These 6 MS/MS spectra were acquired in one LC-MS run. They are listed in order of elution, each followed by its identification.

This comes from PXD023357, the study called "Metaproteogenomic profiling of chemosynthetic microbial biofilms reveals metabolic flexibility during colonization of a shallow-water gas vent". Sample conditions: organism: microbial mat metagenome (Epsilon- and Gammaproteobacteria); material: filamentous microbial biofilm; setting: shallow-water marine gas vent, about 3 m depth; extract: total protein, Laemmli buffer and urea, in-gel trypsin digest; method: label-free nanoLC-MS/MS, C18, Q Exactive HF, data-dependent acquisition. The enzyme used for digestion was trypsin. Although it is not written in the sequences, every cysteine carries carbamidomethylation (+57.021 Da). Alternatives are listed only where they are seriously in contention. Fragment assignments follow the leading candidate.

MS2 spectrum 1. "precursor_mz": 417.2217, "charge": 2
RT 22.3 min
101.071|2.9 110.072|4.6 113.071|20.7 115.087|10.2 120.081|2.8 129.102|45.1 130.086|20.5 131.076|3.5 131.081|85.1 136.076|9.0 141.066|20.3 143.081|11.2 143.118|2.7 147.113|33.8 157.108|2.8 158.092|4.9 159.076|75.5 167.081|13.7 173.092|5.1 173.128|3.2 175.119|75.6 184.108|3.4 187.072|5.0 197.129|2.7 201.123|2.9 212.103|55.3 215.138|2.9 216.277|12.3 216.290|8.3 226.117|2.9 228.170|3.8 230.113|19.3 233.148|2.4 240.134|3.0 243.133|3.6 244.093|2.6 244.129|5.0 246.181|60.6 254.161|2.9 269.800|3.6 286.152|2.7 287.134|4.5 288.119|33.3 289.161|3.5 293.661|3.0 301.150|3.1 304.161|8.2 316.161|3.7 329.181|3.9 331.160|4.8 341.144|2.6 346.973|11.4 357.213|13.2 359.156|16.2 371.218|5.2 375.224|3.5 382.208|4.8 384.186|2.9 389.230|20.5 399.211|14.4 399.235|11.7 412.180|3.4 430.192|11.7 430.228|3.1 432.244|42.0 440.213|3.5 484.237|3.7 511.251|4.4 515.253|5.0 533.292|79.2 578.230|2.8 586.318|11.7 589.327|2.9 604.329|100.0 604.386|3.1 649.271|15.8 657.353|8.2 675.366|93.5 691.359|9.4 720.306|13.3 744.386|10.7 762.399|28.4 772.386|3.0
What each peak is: 147.113 = y1; 246.181 = y2; 375.224 = y3; 432.244 = y4; 533.292 = y5; 604.329 = y6; 675.366 = y7; 762.399 = y8; 159.076 = b2; 230.113 = b3; 301.150 = b4; 129.102 = y1-H2O; 130.086 = y1-NH3; 228.170 = y2-H2O; 357.213 = y3-H2O; 586.318 = y6-H2O; 293.661 = y6-H2O++; 657.353 = y7-H2O; 329.181 = y7-H2O++; 744.386 = y8-H2O; 141.066 = b2-H2O; 212.103 = b3-H2O; 384.186 = b5-H2O; 131.081 = a2; 115.087 = int. AA-CO; 143.081 = int. AA; 173.092 = int. AT; 187.072 = int. GE; 226.117 = int. AAT-H2O; 244.129 = int. AAT; 288.119 = int. TGE; 331.160 = int. SAAT; 359.156 = int. ATGE
Call: ASAATGEVK
Confidence: 99%
Runners-up: none in contention

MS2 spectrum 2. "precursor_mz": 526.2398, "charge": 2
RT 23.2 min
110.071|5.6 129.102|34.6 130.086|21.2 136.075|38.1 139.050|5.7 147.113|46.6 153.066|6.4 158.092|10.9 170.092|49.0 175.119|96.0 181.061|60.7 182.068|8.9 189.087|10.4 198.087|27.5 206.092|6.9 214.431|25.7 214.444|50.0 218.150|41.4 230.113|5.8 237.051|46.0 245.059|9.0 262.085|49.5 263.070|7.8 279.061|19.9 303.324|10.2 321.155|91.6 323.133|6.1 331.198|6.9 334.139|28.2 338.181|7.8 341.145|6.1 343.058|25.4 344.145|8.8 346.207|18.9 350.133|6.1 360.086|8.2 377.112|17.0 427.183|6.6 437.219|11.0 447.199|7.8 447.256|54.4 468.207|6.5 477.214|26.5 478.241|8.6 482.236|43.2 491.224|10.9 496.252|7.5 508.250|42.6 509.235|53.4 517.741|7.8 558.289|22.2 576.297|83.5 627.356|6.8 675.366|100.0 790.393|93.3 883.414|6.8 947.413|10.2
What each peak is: 147.113 = y1; 218.150 = y2; 346.207 = y3; 447.256 = y4; 576.297 = y5; 675.366 = y6; 790.393 = y7; 262.085 = b2; 377.112 = b3; 129.102 = y1-H2O; 130.086 = y1-NH3; 558.289 = y5-H2O; 198.087 = b2-CH4SO; 245.059 = b2-NH3; 360.086 = b3-NH3; 344.145 = int. DVE
Call: NM[Oxidation]DVETQAK
Confidence: 99%
Runners-up: none in contention

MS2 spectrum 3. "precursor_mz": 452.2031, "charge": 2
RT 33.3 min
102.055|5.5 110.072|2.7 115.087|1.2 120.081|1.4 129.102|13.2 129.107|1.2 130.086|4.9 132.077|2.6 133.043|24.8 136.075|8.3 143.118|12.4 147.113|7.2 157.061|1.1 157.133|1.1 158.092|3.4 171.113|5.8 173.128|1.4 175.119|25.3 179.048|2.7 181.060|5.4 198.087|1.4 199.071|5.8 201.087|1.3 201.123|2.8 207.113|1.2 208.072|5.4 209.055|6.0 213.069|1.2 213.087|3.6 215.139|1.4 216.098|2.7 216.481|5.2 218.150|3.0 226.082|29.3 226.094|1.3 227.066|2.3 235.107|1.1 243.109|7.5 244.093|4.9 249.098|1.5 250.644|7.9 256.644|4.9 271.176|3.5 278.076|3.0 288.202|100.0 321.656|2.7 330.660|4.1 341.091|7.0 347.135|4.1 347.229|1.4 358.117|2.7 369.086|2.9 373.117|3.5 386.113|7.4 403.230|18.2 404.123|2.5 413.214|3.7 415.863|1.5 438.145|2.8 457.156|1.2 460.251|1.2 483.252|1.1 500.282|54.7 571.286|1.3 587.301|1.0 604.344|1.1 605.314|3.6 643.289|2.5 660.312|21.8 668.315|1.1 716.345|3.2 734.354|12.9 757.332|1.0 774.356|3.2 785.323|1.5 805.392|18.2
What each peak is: 175.119 = y1; 288.202 = y2; 403.230 = y3; 500.282 = y4; 250.644 = y4++; 660.312 = y5; 330.660 = y5++; 774.356 = y6; 244.093 = b2; 404.123 = b3; 158.092 = y1-NH3; 271.176 = y2-NH3; 483.252 = y4-NH3; 643.289 = y5-NH3; 321.656 = y5-H2O++; 757.332 = y6-NH3; 226.082 = b2-H2O; 227.066 = b2-NH3; 386.113 = b3-H2O; 102.055 = a1; 216.098 = a2; 213.087 = int. PD; 373.117 = int. CPD; 133.043 = imm. C(cam)
Call: ENCPDIR
Confidence: 99%
Runners-up: none in contention

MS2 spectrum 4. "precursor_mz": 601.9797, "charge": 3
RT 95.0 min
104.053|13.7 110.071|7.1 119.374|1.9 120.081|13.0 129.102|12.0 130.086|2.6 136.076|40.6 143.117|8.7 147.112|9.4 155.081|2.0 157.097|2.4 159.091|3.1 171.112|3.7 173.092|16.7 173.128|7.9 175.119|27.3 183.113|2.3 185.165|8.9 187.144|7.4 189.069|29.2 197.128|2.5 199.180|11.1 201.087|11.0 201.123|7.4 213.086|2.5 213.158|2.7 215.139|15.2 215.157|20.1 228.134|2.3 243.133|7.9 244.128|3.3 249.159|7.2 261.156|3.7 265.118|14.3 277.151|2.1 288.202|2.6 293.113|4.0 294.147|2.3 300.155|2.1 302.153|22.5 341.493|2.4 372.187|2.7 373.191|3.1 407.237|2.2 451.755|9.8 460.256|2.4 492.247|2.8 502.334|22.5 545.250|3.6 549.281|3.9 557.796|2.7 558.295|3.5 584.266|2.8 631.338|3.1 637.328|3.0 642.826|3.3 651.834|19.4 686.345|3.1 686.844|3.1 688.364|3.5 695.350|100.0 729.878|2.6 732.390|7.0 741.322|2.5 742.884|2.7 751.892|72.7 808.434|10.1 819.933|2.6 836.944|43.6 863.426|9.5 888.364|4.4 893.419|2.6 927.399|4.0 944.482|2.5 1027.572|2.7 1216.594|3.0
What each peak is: 175.119 = y1; 288.202 = y2; 502.334 = y4; 451.755 = y7++; 557.796 = y9++; 651.834 = y11++; 695.350 = y12++; 751.892 = y13++; 808.434 = y14++; 836.944 = y15++; 558.295 = y15+++; 189.069 = b2; 302.153 = b3; 549.281 = y9-NH3++; 642.826 = y11-H2O++; 686.345 = y12-H2O++; 686.844 = y12-NH3++; 742.884 = y13-H2O++; 143.117 = int. GI-CO; 171.112 = int. GI; 173.128 = int. IS-CO; 183.113 = int. IS-H2O; 187.144 = int. TI-CO; 197.128 = int. TI-H2O; 201.123 = int. IS; 213.086 = int. PD; 215.139 = int. TI; 104.053 = imm. M
Call: MGIISTSPDREDTIIR
Confidence: 99%
Runners-up: none in contention

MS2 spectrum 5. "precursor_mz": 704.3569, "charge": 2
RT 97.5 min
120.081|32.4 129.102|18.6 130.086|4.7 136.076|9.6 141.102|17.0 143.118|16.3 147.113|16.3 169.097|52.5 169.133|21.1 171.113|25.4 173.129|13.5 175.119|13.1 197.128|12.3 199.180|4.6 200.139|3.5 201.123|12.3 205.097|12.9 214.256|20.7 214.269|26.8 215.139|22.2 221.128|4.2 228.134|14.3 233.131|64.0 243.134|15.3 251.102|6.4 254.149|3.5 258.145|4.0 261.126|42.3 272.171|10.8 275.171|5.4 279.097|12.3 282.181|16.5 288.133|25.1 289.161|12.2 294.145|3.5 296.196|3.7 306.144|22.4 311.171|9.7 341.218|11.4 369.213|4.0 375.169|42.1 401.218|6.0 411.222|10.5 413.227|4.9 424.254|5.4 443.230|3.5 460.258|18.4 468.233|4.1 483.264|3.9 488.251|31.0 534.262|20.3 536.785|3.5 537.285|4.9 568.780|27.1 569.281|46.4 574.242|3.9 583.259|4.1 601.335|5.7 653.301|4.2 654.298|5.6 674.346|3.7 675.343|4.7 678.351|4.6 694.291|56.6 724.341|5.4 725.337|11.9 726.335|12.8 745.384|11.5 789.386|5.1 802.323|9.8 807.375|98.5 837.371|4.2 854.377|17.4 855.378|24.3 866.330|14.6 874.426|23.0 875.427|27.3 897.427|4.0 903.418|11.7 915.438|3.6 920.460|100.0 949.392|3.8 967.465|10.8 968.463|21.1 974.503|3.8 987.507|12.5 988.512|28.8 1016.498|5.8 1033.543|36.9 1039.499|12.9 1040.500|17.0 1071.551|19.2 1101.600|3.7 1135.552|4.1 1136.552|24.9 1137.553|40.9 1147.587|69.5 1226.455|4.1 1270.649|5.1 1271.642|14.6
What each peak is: 175.119 = y1; 534.262 = y6; 694.291 = y7; 807.375 = y8; 920.460 = y9; 1033.543 = y10; 1147.587 = y11; 261.126 = b2; 375.169 = b3; 488.251 = b4; 601.335 = b5; 197.128 = b2-CH4SO; 311.171 = b3-CH4SO; 424.254 = b4-CH4SO; 233.131 = a2; 460.258 = a4; 341.218 = int. INI
Call: M[Oxidation]INIILCGGSGTR
Confidence: 99%
Runners-up: none in contention

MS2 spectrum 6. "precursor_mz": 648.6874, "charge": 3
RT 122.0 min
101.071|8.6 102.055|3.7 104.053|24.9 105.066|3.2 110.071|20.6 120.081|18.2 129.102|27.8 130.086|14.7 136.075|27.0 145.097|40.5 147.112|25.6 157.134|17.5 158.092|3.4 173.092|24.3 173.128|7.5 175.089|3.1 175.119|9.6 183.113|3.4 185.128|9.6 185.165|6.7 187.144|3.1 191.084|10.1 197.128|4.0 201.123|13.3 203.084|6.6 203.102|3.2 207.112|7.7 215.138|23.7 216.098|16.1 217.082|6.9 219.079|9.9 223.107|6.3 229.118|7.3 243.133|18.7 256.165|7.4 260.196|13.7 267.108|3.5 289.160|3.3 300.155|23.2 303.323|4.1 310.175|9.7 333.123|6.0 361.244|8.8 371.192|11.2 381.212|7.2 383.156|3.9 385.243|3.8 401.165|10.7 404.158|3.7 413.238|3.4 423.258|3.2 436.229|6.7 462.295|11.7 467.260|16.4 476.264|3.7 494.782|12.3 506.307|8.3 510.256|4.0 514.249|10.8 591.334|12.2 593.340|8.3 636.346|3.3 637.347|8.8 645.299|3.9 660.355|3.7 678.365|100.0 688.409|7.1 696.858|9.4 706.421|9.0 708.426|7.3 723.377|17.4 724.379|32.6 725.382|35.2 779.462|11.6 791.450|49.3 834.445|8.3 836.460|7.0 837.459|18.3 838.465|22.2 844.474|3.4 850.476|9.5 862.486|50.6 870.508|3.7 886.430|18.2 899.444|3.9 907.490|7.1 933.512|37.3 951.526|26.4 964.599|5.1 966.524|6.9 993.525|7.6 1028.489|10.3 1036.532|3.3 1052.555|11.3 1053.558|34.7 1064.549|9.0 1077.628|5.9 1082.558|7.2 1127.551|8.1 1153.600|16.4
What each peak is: 147.112 = y1; 260.196 = y2; 361.244 = y3; 462.295 = y4; 591.334 = y5; 678.365 = y6; 791.450 = y7; 862.486 = y8; 993.525 = y9; 256.165 = b3; 506.307 = b5; 593.340 = b6; 706.421 = b7; 850.476 = b9; 951.526 = b10; 476.264 = b10++; 1082.558 = b11; 1153.600 = b12; 130.086 = y1-NH3; 660.355 = y6-H2O; 844.474 = y8-H2O; 688.409 = b7-H2O; 933.512 = b10-H2O; 467.260 = b10-H2O++; 1064.549 = b11-H2O; 129.102 = a2; 157.134 = int. AI-CO; 173.128 = int. SL-CO; 175.089 = int. MA-CO; 183.113 = int. SL-H2O; 185.128 = int. AI; 187.144 = int. TL-CO; 197.128 = int. TL-H2O; 201.123 = int. SL; 203.084 = int. MA; 203.102 = int. TT; 215.138 = int. TL; 217.082 = int. SE; 102.055 = imm. E; 104.053 = imm. M; 110.071 = imm. H
Call: VGVLHSLSGTMAISETTLK
Confidence: 99%
Runners-up: none in contention